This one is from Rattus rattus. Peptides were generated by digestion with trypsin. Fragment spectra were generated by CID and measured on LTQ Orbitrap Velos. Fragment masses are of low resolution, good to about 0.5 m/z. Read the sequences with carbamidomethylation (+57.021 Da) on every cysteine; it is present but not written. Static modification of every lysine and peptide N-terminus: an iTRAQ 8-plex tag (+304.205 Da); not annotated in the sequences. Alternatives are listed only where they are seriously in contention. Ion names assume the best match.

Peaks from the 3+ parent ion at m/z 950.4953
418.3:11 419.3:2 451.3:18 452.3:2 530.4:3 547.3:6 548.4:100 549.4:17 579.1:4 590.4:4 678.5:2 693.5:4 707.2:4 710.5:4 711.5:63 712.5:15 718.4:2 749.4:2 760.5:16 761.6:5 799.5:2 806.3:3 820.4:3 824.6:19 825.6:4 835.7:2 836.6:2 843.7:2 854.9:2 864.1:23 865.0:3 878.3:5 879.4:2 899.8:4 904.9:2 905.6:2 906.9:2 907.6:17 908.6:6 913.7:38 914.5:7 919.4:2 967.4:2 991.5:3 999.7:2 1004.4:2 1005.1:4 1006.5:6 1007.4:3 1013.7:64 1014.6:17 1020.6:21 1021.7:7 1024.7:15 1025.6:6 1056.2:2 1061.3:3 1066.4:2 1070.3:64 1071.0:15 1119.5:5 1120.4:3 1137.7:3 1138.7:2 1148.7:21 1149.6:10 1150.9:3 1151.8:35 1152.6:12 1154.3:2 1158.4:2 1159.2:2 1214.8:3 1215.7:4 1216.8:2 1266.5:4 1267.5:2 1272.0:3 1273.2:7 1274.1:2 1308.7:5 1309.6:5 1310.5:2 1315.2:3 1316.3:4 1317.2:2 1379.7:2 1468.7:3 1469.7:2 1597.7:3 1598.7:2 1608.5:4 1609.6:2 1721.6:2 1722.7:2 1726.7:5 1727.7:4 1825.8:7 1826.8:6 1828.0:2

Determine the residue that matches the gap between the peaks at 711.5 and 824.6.
Between the peaks lies a gap of 113.1, matching leucine or isoleucine (L/I), for which the residue mass is 113.1.

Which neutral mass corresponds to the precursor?
Using (m/z − 1.00728) × 3, the mass is 2848.464 Da.

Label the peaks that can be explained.
418.3: b1, 419.3: b1 M+1, 451.3: y1, 452.3: y1 M+1, 530.4: y2-H2O, 548.4: y2, 549.4: y2 M+1, 590.4: b3, 693.5: y3-H2O, 711.5: y3, 712.5: y3 M+1, 760.5: b5, 761.6: b5 M+1, 799.5: b11++, 824.6: y4, 825.6: y4 M+1, 854.9: b12-H2O++, 864.1: b12++, 907.6: b6, 908.6: b6 M+1, 913.7: b13++, 1013.7: b15++, 1020.6: b7, 1021.7: b7 M+1, 1024.7: y6, 1025.6: y6 M+1, 1070.3: b16++, 1148.7: b8, 1149.6: b8 M+1, 1151.8: b17++, 1308.7: b9, 1309.6: b9 M+1, 1468.7: b10, 1469.7: b10 M+1, 1597.7: b11, 1598.7: b11 M+1, 1726.7: b12, 1727.7: b12 M+1, 1825.8: b13, 1826.8: b13 M+1

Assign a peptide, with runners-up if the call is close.
LGDGLFLQCCEEVAELYPK, probability 0.99

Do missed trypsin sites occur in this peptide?
None were missed.

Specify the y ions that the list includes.
y1, y2, y3, y4 and y6.

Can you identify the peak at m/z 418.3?
m/z 418.3 is identified as b1, representing the first residue (L), charge 1+.

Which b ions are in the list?
b1, b3, b5, b6, b7, b8, b9, b10, b11, b12, b13, b15, b16 and b17.